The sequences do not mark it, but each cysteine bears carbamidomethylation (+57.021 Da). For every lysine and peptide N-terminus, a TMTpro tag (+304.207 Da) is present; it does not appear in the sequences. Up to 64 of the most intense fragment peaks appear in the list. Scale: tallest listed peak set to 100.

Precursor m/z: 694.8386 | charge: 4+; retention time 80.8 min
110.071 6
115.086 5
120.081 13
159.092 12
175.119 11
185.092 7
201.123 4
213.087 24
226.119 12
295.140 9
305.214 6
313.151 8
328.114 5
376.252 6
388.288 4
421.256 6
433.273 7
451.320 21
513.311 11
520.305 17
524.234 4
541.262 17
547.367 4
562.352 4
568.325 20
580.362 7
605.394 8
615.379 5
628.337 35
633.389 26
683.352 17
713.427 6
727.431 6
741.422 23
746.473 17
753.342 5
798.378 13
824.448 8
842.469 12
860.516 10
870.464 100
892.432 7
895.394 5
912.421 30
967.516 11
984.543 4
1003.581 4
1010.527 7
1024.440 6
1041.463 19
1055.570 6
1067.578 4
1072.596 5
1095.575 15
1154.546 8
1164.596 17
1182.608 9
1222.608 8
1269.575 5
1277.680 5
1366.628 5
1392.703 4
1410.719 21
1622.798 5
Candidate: AHDLEPQSLDPDLENDDFFVR (99%)
Molecular formula: C116[13C]7H183N29[15N]2O42
Precursor error: -2.1 ppm
Bond coverage: 18 of 20
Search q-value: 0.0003
Neutral mass: 2775.325 Da
Order not shown by the fragments: L9-D10, F19-V20
Explained peaks: imm H (110.07), imm F (120.08), y1 (175.12), internal DP-CO (185.09), internal SL (201.12), internal DP (213.09), internal PQ (226.12), internal PQS-H2O (295.14), cleaved tag (305.21), internal PQS (313.15), internal DPD (328.11), b1 (376.25), y3 (421.26), b2 (513.31), internal PQSLD (541.26), y4 (568.33), b3 (628.34), y5 (683.35), a4 (713.43), b4 (741.42), y6 (798.38), a5 (842.47), b5 (870.46), y7-NH3 (895.39), y7 (912.42), b6 (967.52), y8-NH3 (1024.44), y8 (1041.46), a7 (1067.58), b7 (1095.58), y9 (1154.55), b8-H2O (1164.60), b8 (1182.61), y10 (1269.58), b9-H2O (1277.68), y11 (1366.63), b10-H2O (1392.70), b10 (1410.72), b12 (1622.80)

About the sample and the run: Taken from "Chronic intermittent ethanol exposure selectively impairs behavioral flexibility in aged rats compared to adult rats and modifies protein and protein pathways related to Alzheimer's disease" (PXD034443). The origin of the sample is Rattus norvegicus. Protease for the digest: trypsin. Instrument used: Q Exactive HF.